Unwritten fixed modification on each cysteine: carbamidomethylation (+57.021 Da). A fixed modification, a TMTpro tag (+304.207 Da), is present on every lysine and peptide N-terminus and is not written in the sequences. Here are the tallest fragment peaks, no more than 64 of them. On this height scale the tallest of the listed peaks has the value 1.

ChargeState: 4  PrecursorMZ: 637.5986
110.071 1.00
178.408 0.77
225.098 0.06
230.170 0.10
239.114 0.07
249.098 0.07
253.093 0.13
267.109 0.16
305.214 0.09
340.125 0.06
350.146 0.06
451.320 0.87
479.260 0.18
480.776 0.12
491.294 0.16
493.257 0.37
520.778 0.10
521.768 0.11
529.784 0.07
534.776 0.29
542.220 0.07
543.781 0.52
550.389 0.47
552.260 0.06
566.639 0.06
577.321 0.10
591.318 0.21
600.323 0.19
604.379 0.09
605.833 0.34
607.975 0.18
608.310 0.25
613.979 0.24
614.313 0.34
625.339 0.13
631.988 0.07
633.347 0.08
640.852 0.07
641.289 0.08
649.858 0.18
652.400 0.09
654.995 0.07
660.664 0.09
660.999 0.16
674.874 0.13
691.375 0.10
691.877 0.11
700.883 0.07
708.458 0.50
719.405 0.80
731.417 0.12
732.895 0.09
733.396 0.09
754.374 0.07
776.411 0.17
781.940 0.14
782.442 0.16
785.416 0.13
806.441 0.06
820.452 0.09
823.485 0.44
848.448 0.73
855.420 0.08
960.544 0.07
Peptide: WLDEHTLVTTSHDASVK (99%)
PTMs: only the fixed ones | Share of listed intensity explained: 72% | Bond coverage: 13 of 16 | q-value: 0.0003 | Organism: Homo sapiens | Residues the ladder does not order: T9-S11, A14-S15
Fragment annotation:
mz,ion
451.320,y1
550.389,y2
708.458,y4
823.485,y5
960.544,y6
480.776,y6^2+
625.339,y9^2+
674.874,y10^2+
731.417,y11^2+
781.940,y12^2+
491.294,b1
604.379,b2
719.405,b3
848.448,b4
493.257,b5^2+
543.781,b6^2+
600.323,b7^2+
649.858,b8^2+
613.979,b13^3+
534.776,b6-18^2+
591.318,b7-18^2+
640.852,b8-18^2+
691.375,b9-18^2+
785.416,b11-18^2+
820.452,a4
633.347,precursor-17^4+
225.098,int SH
239.114,int HT
249.098,int EH-18
253.093,int HD
267.109,int EH
340.125,int SHD
110.071,Imm-H
305.214,intact tag
614.313,b13^3+ isotope
691.877,b9-18^2+ isotope
782.442,y12^2+ isotope

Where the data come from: Sample organism: Homo sapiens. Sample conditions: strain: HCT116; material: cell lysate; extract: soluble fraction after 48-58 °C heat gradient; multiplexed treatments: water control, O-acetyl-ADP-ribose, ADP-ribose, nicotinamide, NAD, AMP (1 mM each). The digestion used trypsin. Data were collected with HCD fragmentation on Orbitrap Fusion Lumos.